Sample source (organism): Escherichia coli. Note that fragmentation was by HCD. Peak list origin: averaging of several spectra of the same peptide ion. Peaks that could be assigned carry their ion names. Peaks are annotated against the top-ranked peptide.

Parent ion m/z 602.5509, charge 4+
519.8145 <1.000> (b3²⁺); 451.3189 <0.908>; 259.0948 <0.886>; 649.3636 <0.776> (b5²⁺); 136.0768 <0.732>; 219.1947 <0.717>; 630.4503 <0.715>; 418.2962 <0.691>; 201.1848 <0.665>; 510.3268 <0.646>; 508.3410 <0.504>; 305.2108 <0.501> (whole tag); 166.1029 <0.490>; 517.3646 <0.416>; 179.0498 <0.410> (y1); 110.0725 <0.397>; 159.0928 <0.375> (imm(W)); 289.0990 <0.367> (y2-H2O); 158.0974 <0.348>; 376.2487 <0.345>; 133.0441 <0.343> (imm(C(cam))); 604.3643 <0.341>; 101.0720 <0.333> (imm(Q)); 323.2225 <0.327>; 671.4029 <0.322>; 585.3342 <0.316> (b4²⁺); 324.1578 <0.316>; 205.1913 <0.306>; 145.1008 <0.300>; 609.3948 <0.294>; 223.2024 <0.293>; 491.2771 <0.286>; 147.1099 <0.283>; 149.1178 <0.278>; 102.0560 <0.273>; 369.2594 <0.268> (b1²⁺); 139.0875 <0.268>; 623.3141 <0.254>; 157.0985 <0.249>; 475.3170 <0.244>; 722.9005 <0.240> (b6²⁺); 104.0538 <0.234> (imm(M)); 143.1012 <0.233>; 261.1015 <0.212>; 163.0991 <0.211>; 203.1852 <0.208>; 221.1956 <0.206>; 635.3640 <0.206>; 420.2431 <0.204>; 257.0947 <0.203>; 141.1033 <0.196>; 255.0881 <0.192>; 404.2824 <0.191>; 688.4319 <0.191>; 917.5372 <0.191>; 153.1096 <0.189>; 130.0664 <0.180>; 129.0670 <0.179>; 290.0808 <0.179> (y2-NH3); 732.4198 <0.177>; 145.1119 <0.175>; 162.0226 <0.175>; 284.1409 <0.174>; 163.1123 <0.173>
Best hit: (itraq8)-K(itraq8)WDMQFAPSIC(cam)QQC(cam)
Confidence: 90%
Modifications: an iTRAQ 8-plex tag on the N-terminus, an iTRAQ 8-plex tag on K1, carbamidomethylation on C11 and carbamidomethylation on C14 | Monoisotopic mass: 2406.1744 Da | Share of listed intensity explained: 24% | Bond coverage: 6 of 13 | From protein: NADH-quinone oxidoreductase subunit G (nuoG, P33602) | Location: 218-231 | Organism: Escherichia coli | Residues whose order the peaks leave open: W2-D3, A7-Q13